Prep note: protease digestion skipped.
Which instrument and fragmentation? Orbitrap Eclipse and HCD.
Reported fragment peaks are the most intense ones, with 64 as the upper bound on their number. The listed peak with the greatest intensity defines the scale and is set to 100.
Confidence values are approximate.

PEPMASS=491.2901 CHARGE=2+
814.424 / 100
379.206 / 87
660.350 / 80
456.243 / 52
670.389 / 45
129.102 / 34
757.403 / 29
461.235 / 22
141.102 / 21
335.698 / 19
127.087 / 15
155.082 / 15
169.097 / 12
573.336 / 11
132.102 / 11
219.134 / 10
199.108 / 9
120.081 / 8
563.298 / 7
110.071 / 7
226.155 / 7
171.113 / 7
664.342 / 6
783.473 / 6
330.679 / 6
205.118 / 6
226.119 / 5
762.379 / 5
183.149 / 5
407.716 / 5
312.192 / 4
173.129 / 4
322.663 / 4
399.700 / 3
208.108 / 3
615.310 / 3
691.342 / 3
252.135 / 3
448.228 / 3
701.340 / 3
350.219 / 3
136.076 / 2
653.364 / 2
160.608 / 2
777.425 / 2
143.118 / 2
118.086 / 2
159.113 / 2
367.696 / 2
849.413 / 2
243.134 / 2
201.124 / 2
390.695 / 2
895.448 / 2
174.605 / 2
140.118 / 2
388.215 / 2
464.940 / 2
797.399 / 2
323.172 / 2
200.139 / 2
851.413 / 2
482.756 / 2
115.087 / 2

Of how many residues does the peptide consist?
Residue count: 9.

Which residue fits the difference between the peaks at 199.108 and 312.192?
Between the peaks lies a gap of 113.084, matching leucine or isoleucine (L/I), for which the residue mass is 113.084.

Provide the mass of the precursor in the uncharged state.
From (m/z − 1.00728) × 2 we get 980.566 Da.

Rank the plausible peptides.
{"TPIPPSRTL": 0.90}

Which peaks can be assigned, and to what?
* 670.389 = y6
* 335.698 = y6++
* 573.336 = y5
* 132.102 = y1
* 199.108 = b2
* 171.113 = a2
* 783.473 = y7
* 312.192 = b3
* 653.364 = y6-NH3